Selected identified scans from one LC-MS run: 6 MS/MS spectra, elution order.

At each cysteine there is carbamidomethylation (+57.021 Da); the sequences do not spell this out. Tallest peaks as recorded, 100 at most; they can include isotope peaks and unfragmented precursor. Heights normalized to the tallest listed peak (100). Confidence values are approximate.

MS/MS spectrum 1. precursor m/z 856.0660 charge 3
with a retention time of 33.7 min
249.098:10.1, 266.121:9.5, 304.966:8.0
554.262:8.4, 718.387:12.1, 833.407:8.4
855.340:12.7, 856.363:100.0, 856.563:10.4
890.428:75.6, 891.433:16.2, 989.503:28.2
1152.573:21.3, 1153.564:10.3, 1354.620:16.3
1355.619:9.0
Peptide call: HQGVMVGMGLKDCYVGDEAQSKR picked at isotope +1 (90%)
Theoretical neutral mass: 2564.1934 Da; Bond coverage: 6 of 22
What each peak is:
890.428 y8
989.503 y9
1152.573 y10
891.433 y8 13C
718.387 y6
249.098 b2-NH3
266.121 b2
833.407 y7

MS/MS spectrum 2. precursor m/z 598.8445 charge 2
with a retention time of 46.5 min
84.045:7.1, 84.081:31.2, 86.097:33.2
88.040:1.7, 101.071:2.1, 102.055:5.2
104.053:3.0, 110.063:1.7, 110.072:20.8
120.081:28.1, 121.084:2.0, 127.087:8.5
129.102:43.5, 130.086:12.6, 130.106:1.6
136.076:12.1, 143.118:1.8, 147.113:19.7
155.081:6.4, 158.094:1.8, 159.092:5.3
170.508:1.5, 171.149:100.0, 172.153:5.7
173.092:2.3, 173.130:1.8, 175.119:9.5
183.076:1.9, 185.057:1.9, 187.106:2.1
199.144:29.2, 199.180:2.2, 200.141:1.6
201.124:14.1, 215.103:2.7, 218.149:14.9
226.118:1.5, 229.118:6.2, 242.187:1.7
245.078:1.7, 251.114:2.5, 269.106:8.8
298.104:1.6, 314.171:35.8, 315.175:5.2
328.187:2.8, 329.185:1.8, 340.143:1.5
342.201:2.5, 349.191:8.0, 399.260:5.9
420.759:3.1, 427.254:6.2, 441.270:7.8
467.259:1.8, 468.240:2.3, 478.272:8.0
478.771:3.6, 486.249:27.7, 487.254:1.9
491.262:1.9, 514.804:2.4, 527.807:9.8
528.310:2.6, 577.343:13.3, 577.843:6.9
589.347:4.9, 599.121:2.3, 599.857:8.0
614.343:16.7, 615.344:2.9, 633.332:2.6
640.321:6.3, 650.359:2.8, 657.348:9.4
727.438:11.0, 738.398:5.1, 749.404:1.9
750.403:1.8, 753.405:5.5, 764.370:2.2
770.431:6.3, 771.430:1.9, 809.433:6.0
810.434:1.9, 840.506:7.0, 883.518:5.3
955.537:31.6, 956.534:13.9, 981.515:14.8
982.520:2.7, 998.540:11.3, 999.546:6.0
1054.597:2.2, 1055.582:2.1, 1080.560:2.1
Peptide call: VVDLIK(+43.01)HMAK (90%)
Theoretical neutral mass: 1195.6747 Da; Bond coverage: 8 of 9
What each peak is:
171.149 a2
129.102 y1-H2O
314.171 b3
86.097 imm(L/I)
84.081 imm(K-NH3)
199.144 b2
486.249 y4
110.072 imm(H)
147.113 y1
218.149 y2
981.515 y8-NH3
201.124 y2-NH3
130.086 y1-NH3
998.540 y8
657.348 y5
269.106 internal HM
349.191 y3
441.270 internal VDLI
770.431 y6
640.321 y5-NH3
427.254 b4
229.118 internal DL
999.546 y8 13C
399.260 a4
172.153 a2 13C
753.405 y6-NH3
883.518 y7
315.175 b3 13C
104.053 imm(M)
328.187 internal VDL
982.520 y8-NH3 13C
215.103 internal VD
342.201 internal DLI
468.240 y4-H2O
187.106 internal VD-CO
487.254 y4 13C
491.262 y8-NH3++
771.430 y6 13C
88.040 imm(D)
200.141 y2-H2O
130.106 y1-H2O 13C
340.143 internal HMA

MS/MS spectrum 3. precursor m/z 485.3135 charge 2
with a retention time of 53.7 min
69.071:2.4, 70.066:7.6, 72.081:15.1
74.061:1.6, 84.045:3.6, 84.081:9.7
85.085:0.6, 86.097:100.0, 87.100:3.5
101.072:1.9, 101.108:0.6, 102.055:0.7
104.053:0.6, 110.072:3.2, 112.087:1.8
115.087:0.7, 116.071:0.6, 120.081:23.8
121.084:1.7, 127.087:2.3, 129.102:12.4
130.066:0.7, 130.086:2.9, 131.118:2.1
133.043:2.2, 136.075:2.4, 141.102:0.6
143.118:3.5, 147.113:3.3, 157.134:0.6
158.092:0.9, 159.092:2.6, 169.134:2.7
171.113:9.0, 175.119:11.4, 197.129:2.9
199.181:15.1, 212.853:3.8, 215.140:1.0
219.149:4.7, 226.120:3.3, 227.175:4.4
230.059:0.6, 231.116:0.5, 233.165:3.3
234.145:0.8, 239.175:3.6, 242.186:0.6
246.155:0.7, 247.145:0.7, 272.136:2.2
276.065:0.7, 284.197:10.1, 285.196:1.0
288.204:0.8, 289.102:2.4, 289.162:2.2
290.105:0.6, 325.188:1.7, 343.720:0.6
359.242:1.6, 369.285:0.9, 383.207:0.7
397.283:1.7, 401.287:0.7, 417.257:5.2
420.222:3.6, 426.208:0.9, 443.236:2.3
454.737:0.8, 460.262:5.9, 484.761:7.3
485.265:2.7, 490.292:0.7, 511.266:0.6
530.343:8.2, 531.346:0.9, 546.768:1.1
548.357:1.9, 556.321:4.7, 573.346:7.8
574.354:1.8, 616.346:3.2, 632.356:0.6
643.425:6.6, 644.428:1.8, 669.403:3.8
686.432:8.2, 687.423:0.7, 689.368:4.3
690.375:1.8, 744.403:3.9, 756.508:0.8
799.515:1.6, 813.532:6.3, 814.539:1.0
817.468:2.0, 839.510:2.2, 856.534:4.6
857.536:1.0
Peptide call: IGLLIK(+43.01)NR (90%)
Theoretical neutral mass: 968.6131 Da; Bond coverage: 7 of 7
What each peak is:
86.097 imm(L/I)
199.181 internal LL-CO
175.119 y1
284.197 b3
171.113 b2
686.432 y5
573.346 y4
460.262 y3
556.321 y4-NH3
856.534 y7
227.175 internal LL
669.403 y5-NH3
143.118 a2
87.100 imm(L/I) 13C
443.236 y3-NH3
289.162 y2
839.510 y7-NH3
272.136 y2-NH3
574.354 y4 13C
112.087 imm(R-NH3)
397.283 b4
799.515 y6
857.536 y7 13C
158.092 y1-NH3
369.285 a4
343.720 y5++

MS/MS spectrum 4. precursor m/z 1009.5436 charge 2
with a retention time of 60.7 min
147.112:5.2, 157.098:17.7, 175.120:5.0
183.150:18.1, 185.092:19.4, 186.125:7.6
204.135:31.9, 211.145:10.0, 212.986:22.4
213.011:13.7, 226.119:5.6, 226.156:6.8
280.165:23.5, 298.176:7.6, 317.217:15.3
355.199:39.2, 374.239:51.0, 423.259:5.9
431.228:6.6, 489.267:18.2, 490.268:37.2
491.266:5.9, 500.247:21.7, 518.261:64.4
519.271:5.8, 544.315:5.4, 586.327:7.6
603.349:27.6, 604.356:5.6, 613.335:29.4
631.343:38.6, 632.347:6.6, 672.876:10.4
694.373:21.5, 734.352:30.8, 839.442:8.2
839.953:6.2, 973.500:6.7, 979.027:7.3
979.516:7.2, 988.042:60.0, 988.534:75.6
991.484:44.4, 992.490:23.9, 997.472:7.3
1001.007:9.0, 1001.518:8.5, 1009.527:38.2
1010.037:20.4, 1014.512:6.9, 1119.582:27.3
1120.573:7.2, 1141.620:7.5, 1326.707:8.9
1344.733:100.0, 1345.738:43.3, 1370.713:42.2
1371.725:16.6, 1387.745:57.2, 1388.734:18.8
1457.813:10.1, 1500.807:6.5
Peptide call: SPIGYLPK(+43.01)KGSINMDGLGK (85%)
Theoretical neutral mass: 2017.0666 Da; Bond coverage: 14 of 18
What each peak is:
518.261 b5
1387.745 y13
374.239 y4
991.484 y10
1370.713 y13-NH3
355.199 b4
631.343 b6
490.268 a5
204.135 y2
734.352 y7
613.335 b6-H2O
603.349 a6
1119.582 y11
992.490 y10 13C
280.165 b3-H2O
500.247 b5-H2O
694.373 y13++
185.092 b2
489.267 y5
183.150 internal PI-CO
157.098 a2
1371.725 y13-NH3 13C
317.217 y3
211.145 internal PI
186.125 y2-H2O
298.176 b3
586.327 b11++
632.347 b6 13C
431.228 internal PIGY
1500.807 y14
604.356 a6 13C
544.315 internal PIGYL
147.112 y1

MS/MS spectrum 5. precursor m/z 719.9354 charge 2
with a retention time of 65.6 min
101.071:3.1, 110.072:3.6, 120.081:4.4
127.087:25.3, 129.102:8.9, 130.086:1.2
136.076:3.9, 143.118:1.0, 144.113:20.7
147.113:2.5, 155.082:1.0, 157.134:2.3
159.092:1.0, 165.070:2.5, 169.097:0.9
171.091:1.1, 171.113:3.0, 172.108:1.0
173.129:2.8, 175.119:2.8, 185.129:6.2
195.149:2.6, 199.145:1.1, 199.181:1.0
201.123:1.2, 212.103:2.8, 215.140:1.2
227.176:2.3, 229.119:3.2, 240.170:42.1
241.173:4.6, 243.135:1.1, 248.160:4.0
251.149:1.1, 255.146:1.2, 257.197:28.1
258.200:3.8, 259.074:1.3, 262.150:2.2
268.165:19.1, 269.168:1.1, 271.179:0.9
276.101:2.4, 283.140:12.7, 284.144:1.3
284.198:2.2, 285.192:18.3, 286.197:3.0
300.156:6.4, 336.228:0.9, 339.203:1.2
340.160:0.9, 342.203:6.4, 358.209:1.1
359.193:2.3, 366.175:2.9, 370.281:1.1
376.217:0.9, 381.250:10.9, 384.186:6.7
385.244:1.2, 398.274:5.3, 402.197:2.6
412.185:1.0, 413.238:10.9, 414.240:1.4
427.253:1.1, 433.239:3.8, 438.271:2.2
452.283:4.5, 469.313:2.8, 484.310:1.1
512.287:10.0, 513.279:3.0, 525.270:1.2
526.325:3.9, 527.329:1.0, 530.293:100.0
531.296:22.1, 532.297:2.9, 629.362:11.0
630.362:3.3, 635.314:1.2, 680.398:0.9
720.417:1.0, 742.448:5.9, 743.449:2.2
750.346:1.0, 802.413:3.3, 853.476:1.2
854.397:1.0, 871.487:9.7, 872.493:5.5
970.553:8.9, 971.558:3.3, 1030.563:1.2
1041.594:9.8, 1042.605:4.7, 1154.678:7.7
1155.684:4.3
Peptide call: K(+43.01)IIAVELVPGQTK (90%)
Theoretical neutral mass: 1437.8555 Da; Bond coverage: 11 of 12
What each peak is:
530.293 y5
257.197 a2
127.087 internal PG-CO
531.296 y5 13C
144.113 a1
268.165 b2-NH3
285.192 b2
283.140 internal PGQ
629.362 y6
413.238 internal IAVE
381.250 b3-NH3
512.287 y5-H2O
1041.594 y10
871.487 y8
129.102 y1-H2O
970.553 y9
1154.678 y11
384.186 internal PGQT
300.156 internal AVE
342.203 internal VEL
185.129 internal IA
742.448 y7
872.493 y8 13C
398.274 b3
1042.605 y10 13C
452.283 b4-NH3
1155.684 y11 13C
248.160 y2
433.239 y4
258.200 a2 13C
630.362 y6 13C
971.558 y9 13C
229.119 internal VE
101.071 imm(Q)
171.113 internal AV
286.197 b2 13C
532.297 y5 13C2
469.313 b4
147.113 y1
227.176 internal II
359.193 y3-NH3
157.134 internal IA-CO
284.198 internal IAV
743.449 y7 13C
414.240 internal IAVE 13C
284.144 internal PGQ 13C
130.086 y1-NH3
853.476 y8-H2O
215.140 internal EL-CO
201.123 internal VE-CO
358.209 y3-H2O
370.281 a3
269.168 b2-NH3 13C
243.135 internal EL
199.181 internal II-CO
143.118 internal AV-CO
155.082 internal PG
376.217 y3
680.398 b6-NH3

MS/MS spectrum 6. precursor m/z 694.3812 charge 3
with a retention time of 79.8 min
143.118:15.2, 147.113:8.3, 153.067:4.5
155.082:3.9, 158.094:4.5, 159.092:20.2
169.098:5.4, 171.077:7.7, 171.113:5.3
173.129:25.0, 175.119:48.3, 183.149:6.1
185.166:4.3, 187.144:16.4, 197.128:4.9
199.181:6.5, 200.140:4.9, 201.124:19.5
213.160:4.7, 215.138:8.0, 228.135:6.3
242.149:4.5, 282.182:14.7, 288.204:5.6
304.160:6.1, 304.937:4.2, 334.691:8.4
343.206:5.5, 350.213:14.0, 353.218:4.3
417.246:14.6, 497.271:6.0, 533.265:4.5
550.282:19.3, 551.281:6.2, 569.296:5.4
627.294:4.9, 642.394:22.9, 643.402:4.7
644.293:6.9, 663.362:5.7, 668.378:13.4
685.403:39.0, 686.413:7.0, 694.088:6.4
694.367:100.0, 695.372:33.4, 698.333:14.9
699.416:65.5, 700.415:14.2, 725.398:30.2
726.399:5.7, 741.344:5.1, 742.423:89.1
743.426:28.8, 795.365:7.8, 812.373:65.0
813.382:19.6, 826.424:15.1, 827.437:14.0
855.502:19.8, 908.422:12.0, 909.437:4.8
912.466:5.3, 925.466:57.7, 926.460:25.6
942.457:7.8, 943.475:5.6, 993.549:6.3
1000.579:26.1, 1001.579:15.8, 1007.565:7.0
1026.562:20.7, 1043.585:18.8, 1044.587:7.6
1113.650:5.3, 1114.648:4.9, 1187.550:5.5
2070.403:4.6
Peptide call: APLASEENILSTLGPK(+43.01)LER (90%)
Theoretical neutral mass: 2080.1164 Da; Bond coverage: 14 of 18
What each peak is:
742.423 y6
812.373 b8
925.466 b9
175.119 y1
685.403 y5
725.398 y6-NH3
743.426 y6 13C
173.129 internal LS-CO
1026.562 y9-NH3
855.502 y7
813.382 b8 13C
201.124 internal LS
1043.585 y9
187.144 internal TL-CO
143.118 internal LG-CO
698.333 b7
282.182 b3
417.246 y3
668.378 y5-NH3
908.422 b9-NH3
334.691 y5-NH3++
215.138 internal TL
795.365 b8-NH3
1044.587 y9 13C
686.413 y5 13C
228.135 internal NI
304.160 y2
726.399 y6-NH3 13C
343.206 y5++
169.098 b2
569.296 b6
171.113 internal LG
200.140 internal NI-CO
197.128 internal TL-H2O
158.094 y1-NH3
353.218 b4
155.082 internal GP

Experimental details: The biological material was derived from Dreissena polymorpha. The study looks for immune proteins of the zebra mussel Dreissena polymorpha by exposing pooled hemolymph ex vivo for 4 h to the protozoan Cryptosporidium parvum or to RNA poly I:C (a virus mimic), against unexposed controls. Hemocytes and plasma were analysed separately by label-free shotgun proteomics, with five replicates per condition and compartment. Proteins were subjected to digestion with trypsin. Data acquired on Q Exactive HF.